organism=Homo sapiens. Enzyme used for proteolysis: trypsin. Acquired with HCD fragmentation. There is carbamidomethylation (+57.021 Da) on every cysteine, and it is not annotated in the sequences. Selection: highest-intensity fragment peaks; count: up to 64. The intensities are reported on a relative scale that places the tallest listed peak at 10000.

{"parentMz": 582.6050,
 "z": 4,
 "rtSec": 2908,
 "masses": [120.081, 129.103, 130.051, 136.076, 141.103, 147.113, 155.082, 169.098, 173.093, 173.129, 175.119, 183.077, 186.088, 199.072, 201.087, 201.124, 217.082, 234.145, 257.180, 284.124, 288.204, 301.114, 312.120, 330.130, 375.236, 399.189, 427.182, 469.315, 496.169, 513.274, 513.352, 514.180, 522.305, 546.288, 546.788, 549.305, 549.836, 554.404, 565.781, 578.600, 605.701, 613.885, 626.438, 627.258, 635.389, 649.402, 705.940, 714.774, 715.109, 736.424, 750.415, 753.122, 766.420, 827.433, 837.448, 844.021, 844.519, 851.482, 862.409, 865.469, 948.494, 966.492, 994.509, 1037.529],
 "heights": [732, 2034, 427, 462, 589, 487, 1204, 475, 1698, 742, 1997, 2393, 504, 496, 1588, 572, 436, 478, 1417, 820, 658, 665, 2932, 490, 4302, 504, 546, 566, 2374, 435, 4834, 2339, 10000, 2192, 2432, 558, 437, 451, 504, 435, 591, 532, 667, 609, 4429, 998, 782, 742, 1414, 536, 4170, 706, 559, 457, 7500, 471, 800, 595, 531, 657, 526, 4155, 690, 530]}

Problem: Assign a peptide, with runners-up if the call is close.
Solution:
#1 ANDLVKYLLAKDQTKIPIKR | confident, 99%

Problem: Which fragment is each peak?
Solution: 136.076 -> imm(Y) | 175.119 -> y1 | 186.088 -> b2 | 257.180 -> y4++ | 301.114 -> b3 | 513.352 -> y4 | 549.836 -> y9++ | 613.885 -> y10++ | 626.438 -> y5 | 649.402 -> y11++ | 705.940 -> y12++ | 714.774 -> y18+++ | 715.109 -> y18+++ iso1 | 844.021 -> y14++ | 844.519 -> y14++ iso1 | 851.482 -> b15++

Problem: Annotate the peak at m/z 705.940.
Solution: Peak m/z 705.940 -> y12++: the last 12 residues (LAKDQTKIPIKR), charge 2+.

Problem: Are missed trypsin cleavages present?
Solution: 4, on the C-terminal side of K6, K11, K15 and K19.

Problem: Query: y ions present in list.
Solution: y1, y4, y5, y9, y10, y11, y12, y14 and y18.